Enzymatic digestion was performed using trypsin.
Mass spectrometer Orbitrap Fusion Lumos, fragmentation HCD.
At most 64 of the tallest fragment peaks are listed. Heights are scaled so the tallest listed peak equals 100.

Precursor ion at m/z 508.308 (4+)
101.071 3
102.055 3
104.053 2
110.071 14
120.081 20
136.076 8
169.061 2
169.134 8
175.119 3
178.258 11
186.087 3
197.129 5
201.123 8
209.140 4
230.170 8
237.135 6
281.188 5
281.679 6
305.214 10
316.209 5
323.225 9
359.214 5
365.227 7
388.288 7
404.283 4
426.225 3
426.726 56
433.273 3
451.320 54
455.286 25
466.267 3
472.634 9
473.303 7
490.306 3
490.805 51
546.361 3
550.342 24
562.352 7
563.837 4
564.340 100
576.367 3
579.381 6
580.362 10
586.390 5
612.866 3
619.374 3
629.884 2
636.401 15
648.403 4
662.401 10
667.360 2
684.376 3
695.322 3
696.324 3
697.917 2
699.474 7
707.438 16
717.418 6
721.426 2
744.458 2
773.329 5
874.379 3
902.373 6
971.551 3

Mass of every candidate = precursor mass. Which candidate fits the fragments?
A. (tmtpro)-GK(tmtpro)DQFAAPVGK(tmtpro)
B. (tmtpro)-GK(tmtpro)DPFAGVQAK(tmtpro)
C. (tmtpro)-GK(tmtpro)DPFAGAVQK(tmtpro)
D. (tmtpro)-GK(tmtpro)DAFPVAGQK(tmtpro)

D fits best. How many b and y ions does each candidate match? 2 for A, 3 for B, 4 for C and 10 for D.

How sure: 0.90
Peak assignments: 564.34 = b5++ | 451.32 = y1 | 490.81 = b4++ | 455.29 = b3++ | 120.08 = imm(F) | 707.44 = y4 | 636.40 = y3 | 305.21 = tag ion | 662.40 = b7++ | 169.13 = internal PV-CO | 562.35 = y2-NH3 | 281.68 = y2-NH3++ | 717.42 = b9-H2O++ | 579.38 = y2 | 197.13 = internal PV | 101.07 = imm(Q) | 612.87 = b6++ | 186.09 = internal GQ | 619.37 = y3-NH3 | 697.92 = b8++